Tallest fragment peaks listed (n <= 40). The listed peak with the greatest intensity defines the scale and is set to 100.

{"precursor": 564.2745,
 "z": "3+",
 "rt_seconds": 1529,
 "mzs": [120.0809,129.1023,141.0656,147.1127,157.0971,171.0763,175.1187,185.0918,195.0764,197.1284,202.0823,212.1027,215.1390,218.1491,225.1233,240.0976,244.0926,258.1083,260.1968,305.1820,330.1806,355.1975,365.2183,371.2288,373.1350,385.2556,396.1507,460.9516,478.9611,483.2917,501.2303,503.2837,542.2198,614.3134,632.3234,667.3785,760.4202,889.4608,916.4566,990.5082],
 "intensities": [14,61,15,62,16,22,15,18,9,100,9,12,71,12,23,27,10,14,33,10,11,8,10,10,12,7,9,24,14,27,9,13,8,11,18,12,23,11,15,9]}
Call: ELEQSNTEKENEIK
Confidence: very high
Calculated mass: 1689.8057 Da
Error: -2.4 ppm
Matched intensity: 45%
Cleavages seen: 7 of 13
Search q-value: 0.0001
Protein match: Tropomyosin-2 (TPM2, P40414)
Neutral mass: 1689.802 Da
Order taken from the database: E1-N6, N11-E12
Marked peaks:
215.14: a2
147.11: y1
129.10: y1-H2O
260.20: y2
760.42: y6
225.12: b2-H2O
632.32: y5
503.28: y4
373.14: int(ENE)
614.31: y5-H2O
889.46: y7
371.23: y3-H2O
990.51: y8
501.23: int(EKEN)

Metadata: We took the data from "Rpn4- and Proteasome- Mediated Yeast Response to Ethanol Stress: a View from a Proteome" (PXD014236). Organism(s): Saccharomyces cerevisiae. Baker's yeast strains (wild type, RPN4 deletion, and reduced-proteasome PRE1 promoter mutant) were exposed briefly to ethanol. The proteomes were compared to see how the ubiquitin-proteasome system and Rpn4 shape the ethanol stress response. Cells lysed by sonication in ProteaseMAX, reduced, alkylated, trypsin digested, desalted on Oasis HLB. Nano LC C18 (120 min gradient) on Q Exactive HF, DDA top 15. Experimental condition: medium: YPD. Proteolysis: trypsin. Acquired on Q Exactive HF.